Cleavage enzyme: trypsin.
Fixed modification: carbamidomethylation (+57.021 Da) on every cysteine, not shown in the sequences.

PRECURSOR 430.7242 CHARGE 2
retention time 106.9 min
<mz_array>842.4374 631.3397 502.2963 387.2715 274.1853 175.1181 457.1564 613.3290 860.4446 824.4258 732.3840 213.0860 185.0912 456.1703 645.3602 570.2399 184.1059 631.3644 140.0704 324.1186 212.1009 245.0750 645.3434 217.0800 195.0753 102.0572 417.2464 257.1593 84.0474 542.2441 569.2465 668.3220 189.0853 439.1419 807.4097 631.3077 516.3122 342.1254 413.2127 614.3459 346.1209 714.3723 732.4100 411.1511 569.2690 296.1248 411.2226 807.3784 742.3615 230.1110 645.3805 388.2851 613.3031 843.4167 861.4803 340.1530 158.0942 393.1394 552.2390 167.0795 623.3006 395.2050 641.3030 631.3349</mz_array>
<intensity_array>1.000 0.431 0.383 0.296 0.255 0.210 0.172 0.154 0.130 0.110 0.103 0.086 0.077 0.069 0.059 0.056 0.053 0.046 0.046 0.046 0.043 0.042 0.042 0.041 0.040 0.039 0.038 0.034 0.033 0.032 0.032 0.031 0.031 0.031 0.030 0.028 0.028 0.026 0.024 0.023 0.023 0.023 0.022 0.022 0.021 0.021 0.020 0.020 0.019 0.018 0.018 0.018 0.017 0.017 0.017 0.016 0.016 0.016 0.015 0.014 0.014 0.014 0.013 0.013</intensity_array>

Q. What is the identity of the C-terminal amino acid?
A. That is arginine (R).

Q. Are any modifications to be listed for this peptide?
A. No, none.

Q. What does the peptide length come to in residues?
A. Length: 7 residues.

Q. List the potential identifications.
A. QTEDLVR
Match confidence: 0.99

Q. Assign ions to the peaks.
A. y(1)-NH3 158.0942; y(1) 175.1181; b(2)-H2O 212.1009; b(2)-NH3 213.0860; int ED-CO 217.0800; b(2) 230.1110; int ED 245.0750; y(2)-NH3 257.1593; y(2) 274.1853; b(3)-NH3 342.1254; int TED 346.1209; y(3) 387.2715; b(4)-H2O 456.1703; b(4)-NH3 457.1564; y(4) 502.2963; b(5)-H2O 569.2465; b(5)-NH3 570.2399; y(5)-H2O 613.3290; y(5) 631.3397; b(6)-H2O 668.3220; y(6)-H2O 714.3723; y(6) 732.3840; precursor 860.4446

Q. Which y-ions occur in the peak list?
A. y1, y2, y3, y4, y5 and y6.

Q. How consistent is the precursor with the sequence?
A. Since the calculated m/z is 430.7272, the error works out to -7.1 ppm.

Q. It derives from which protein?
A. ParB/RepB/Spo0J family partition protein (HK440_06315, A0AAE7DUN0, Helicobacter pylori), residues 216 to 222 (shared; other genes: 6).

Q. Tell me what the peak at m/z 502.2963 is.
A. m/z 502.2963 is identified as y(4), representing the last 4 residues (DLVR), charge 1+.